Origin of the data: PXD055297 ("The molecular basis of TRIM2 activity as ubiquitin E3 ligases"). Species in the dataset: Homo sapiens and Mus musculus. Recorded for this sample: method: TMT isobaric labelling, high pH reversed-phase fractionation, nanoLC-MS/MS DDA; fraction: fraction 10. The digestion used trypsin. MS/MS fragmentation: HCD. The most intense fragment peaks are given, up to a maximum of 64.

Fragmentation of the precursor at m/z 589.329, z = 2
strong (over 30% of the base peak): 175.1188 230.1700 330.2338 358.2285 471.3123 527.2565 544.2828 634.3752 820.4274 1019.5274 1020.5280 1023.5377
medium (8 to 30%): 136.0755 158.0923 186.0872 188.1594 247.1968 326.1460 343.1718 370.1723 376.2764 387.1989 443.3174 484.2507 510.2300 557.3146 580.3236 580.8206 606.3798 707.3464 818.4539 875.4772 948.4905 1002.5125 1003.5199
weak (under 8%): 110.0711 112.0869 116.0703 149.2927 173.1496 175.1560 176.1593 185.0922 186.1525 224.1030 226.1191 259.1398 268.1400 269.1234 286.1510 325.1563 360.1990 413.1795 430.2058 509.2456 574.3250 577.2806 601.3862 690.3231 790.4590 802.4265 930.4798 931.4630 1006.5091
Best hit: (+229.16)-QLYPSGQR (0.99)
Chemical formula: C49[13C]4H85N14[15N]O15 | Calculated monoisotopic mass: 1176.6454 Da | Intensity explained: 65% | Backbone bonds with an ion: 6 of 7 | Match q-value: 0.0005 | From protein: Malonate--CoA ligase ACSF3, mitochondrial (Acsf3, Q3URE1) | Protein's organism: Mus musculus | Precursor neutral mass: 1176.643 Da | Residues the ladder does not order: P4-S5
Fragment matches: imm(R-NH3) = 112.0869 | imm(Y) = 136.0755 | y1-NH3 = 158.0923 | y1 = 175.1188 | int. PS = 185.0922 | int. GQ = 186.0872 | whole tag = 230.1700 | y2-NH3 = 286.1510 | a1 = 330.2338 | y3-NH3 = 343.1718 | b1 = 358.2285 | y3 = 360.1990 | int. PSGQ = 370.1723 | y4-NH3 = 430.2058 | a2 = 443.3174 | b2 = 471.3123 | y5-NH3 = 527.2565 | y5 = 544.2828 | precursor-H2O 2+ = 580.3236 | precursor-NH3 2+ = 580.8206 | a3 = 606.3798 | b3 = 634.3752 | y6-NH3 = 690.3231 | y6 = 707.3464 | y7-H2O = 802.4265 | b5 = 818.4539 | y7 = 820.4274 | b6 = 875.4772